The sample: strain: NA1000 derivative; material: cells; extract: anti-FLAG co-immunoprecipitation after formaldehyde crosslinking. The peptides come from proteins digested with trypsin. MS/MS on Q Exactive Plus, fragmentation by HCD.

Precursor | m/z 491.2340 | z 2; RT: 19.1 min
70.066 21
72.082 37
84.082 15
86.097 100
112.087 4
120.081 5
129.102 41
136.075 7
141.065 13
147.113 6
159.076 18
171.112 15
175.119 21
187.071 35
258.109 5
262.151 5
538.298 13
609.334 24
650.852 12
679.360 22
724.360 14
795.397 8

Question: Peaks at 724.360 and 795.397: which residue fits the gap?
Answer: A gap of 71.037 fits alanine (A), residue mass 71.037.

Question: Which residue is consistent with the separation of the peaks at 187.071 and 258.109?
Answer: Taking the difference yields 71.038, in agreement with alanine (A), residue mass 71.037.

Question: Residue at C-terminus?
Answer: R, that is, arginine.

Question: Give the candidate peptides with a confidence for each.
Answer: ADADAYLSR, probability 99%

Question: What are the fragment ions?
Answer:
- 86.097: immonium L/I
- 112.087: immonium R-NH3
- 136.075: immonium Y
- 159.076: a2
- 175.119: y1
- 187.071: b2
- 258.109: b3
- 262.151: y2
- 538.298: y4
- 609.334: y5
- 724.360: y6
- 795.397: y7

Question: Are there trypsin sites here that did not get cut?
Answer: Count: 0.

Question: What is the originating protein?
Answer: Conserved hypothetical cytosolic protein (CCNA_01139, A0A0H3C6K4), residues 164 to 172.

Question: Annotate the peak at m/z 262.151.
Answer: The ion y2 accounts for m/z 262.151: the last 2 residues (SR), charge 1+.

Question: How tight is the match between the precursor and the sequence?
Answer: Using the theoretical m/z of 491.2354, one obtains an error of -2.9 ppm.